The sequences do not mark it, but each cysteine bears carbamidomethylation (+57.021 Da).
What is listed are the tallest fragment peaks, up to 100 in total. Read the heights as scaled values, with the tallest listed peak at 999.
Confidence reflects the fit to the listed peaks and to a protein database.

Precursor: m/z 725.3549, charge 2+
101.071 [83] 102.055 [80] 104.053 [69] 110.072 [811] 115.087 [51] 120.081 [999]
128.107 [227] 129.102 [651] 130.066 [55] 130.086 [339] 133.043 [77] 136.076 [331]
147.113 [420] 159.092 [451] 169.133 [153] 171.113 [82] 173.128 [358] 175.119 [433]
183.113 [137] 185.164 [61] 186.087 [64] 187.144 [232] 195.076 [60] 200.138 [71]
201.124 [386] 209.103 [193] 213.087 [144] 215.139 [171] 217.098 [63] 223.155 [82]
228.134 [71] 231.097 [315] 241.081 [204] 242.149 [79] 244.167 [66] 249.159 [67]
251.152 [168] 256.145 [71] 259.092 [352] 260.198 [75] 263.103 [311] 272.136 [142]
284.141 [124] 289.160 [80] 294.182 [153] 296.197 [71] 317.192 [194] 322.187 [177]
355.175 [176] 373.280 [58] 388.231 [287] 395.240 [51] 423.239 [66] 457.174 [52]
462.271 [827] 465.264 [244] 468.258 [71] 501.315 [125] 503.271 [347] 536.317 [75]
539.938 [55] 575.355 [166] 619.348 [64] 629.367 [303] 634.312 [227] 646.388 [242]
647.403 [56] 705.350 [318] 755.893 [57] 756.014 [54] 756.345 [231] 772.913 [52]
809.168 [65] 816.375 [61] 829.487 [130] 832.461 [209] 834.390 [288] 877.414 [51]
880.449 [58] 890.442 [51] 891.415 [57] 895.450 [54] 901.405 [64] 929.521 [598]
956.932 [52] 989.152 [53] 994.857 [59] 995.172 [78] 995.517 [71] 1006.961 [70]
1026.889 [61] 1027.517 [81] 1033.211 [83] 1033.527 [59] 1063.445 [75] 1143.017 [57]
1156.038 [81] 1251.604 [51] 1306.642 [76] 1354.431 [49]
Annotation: y1 +K at 147.113, y2 +F at 294.182, y4 +PA at 462.271, y5 +L at 575.355, y6 +A at 646.388, y7 +W at 832.461, y8 +P at 929.521, y8++ at 465.264, b2 +EE at 259.092, y1-H2O at 129.102, y1-NH3 at 130.086, y6-NH3 at 629.367, y9-NH3 at 1027.517, b2-H2O at 241.081, a1 at 102.055, a2 at 231.097, int PWA at 355.175, int PWAL at 468.258, immonium F at 120.081, immonium W at 159.092
Best candidate: EEFDPWALPAFK (confidence 99%)
PTMs: none | Calculated mass: 1448.6976 Da | Mass error: -1.6 ppm | Intensity explained: 40% | Bond coverage: 8 of 11 | Observed mass: 1448.695 Da | Order not shown by the fragments: F3-D4, P9-A10

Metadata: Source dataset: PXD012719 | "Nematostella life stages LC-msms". Sample from Nematostella vectensis. The digestion used trypsin. Mass spectrometer Q Exactive, fragmentation HCD.